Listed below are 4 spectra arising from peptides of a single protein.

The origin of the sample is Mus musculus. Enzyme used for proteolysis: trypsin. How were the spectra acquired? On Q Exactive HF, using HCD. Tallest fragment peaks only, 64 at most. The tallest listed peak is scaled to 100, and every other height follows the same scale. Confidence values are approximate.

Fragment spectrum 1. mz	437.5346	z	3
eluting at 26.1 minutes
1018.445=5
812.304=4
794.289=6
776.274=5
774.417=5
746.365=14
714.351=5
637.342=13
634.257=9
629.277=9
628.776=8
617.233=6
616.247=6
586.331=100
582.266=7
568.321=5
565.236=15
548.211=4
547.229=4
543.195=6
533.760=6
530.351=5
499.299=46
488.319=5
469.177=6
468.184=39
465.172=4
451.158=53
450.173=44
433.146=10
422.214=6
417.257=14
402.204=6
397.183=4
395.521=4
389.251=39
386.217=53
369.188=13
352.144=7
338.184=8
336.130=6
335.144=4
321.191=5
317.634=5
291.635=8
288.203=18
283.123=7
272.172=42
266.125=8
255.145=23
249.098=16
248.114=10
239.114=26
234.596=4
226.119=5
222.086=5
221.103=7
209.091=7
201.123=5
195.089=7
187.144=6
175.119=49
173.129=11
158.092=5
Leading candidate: QHSDPC[Carbamidomethyl]SLNPR
Probability: 99%
Also possible: -
Peaks accounted for: {"y1-NH3": 158.092, "SL-CO internal": 173.129, "y1": 175.119, "SL internal": 201.123, "b4++": 234.596, "b2-H2O": 248.114, "b2-NH3": 249.098, "y2-NH3": 255.145, "b2": 266.125, "y2": 272.172, "b5++": 283.123, "b3-H2O": 335.144, "b3-NH3": 336.130, "y3-NH3": 369.188, "y3": 386.217, "y7++": 422.214, "b4-H2O": 450.173, "b4-NH3": 451.158, "b4": 468.184, "y4": 499.299, "b5-H2O": 547.229, "b5-NH3": 548.211, "b5": 565.236, "y5-H2O": 568.321, "y5": 586.331, "y6": 746.365, "b7-H2O": 794.289, "b7": 812.304}

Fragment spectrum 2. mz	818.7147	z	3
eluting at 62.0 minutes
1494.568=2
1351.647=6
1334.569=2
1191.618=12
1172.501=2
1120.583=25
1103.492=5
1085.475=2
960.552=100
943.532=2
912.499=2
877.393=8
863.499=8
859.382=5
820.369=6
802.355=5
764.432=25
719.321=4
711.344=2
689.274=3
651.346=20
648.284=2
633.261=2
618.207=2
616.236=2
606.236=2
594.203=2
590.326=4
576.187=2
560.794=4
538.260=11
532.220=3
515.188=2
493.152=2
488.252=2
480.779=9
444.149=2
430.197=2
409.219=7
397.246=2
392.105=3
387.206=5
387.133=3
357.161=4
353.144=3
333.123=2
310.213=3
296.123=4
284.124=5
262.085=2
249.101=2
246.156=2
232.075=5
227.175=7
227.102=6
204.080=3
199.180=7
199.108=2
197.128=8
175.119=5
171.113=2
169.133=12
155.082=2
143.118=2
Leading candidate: ILC[Carbamidomethyl]TC[Carbamidomethyl]ATGPEC[Carbamidomethyl]AC[Carbamidomethyl]PVLLEYAR
Probability: 99%
Also possible: -
Peaks accounted for: {"GP internal": 155.082, "PV-CO internal": 169.133, "y1": 175.119, "PV internal": 197.128, "PE-CO internal": 199.108, "a2": 199.180, "C[Carbamidomethyl]A-CO internal": 204.080, "PE internal": 227.102, "b2": 227.175, "C[Carbamidomethyl]A internal": 232.075, "y2": 246.156, "C[Carbamidomethyl]T internal": 262.085, "GPE internal": 284.124, "PVL internal": 310.213, "TC[Carbamidomethyl]A internal": 333.123, "C[Carbamidomethyl]PV internal": 357.161, "PEC[Carbamidomethyl] internal": 387.133, "b3": 387.206, "C[Carbamidomethyl]AC[Carbamidomethyl] internal": 392.105, "y3": 409.219, "y8++": 480.779, "b4": 488.252, "C[Carbamidomethyl]TC[Carbamidomethyl]A internal": 493.152, "y4": 538.260, "y9++": 560.794, "b5": 648.284, "y5": 651.346, "b6": 719.321, "y6": 764.432, "b7-H2O": 802.355, "b7": 820.369, "b8-H2O": 859.382, "y7": 863.499, "b8": 877.393, "y8-NH3": 943.532, "y8": 960.552, "b10-H2O": 1085.475, "b10": 1103.492, "y9": 1120.583, "y10": 1191.618, "y11": 1351.647}

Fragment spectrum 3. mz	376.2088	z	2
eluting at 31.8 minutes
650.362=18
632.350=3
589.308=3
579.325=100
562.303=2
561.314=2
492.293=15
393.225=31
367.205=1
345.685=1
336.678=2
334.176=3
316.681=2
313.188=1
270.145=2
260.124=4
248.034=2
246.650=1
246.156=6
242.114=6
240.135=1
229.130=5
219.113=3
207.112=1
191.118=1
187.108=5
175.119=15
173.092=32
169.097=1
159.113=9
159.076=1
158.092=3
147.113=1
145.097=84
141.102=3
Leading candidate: TASVFAR
Probability: 99%
Also possible: -
Peaks accounted for: {"a2": 145.097, "y1-NH3": 158.092, "AS internal": 159.076, "SV-CO internal": 159.113, "SV-H2O internal": 169.097, "b2": 173.092, "y1": 175.119, "SV internal": 187.108, "FA-CO internal": 191.118, "FA internal": 219.113, "y2-NH3": 229.130, "b3-H2O": 242.114, "y2": 246.156, "y4++": 246.650, "b3": 260.124, "y6-H2O++": 316.681, "SVF internal": 334.176, "prec-H2O++": 367.205, "y3": 393.225, "y4": 492.293, "y5-H2O": 561.314, "y5-NH3": 562.303, "y5": 579.325, "y6-H2O": 632.350, "y6": 650.362}

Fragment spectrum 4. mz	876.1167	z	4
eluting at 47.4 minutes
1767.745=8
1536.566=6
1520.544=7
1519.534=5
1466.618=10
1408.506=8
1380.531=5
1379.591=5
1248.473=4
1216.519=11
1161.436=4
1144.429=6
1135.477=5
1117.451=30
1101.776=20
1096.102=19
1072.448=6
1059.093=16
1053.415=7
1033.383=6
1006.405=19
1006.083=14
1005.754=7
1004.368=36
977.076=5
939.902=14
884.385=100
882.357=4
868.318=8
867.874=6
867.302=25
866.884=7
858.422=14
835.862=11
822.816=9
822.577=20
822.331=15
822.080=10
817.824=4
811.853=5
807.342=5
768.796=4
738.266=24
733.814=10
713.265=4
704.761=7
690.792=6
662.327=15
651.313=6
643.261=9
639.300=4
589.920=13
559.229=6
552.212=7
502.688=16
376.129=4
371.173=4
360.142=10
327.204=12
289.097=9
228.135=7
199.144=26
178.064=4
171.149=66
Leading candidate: VVQC[Carbamidomethyl]SQRPC[Carbamidomethyl]EDSC[Carbamidomethyl]QPGFSYVLHEGEC[Carbamidomethyl]C[Carbamidomethyl]GR
Probability: 99%
Also possible: -
Peaks accounted for: {"a2": 171.149, "b2": 199.144, "VQ internal": 228.135, "QC[Carbamidomethyl] internal": 289.097, "b3": 327.204, "QC[Carbamidomethyl]S internal": 376.129, "y8++": 502.688, "y9++": 559.229, "y15+++": 589.920, "PGFSYV internal": 651.313, "y12++": 733.814, "y6": 738.266, "y13++": 807.342, "y14++": 835.862, "b7": 858.422, "y7": 867.302, "y15++": 884.385, "y16-NH3++": 939.902, "y8": 1004.368, "y25+++": 1005.754, "y25+++ isotope": 1006.083, "b18-NH3++": 1053.415, "y26+++": 1059.093, "y27+++": 1101.776, "y9": 1117.451, "y10": 1216.519, "y11": 1379.591, "y12": 1466.618, "y15": 1767.745}

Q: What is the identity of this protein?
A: von Willebrand factor (Vwf, Q8CIZ8).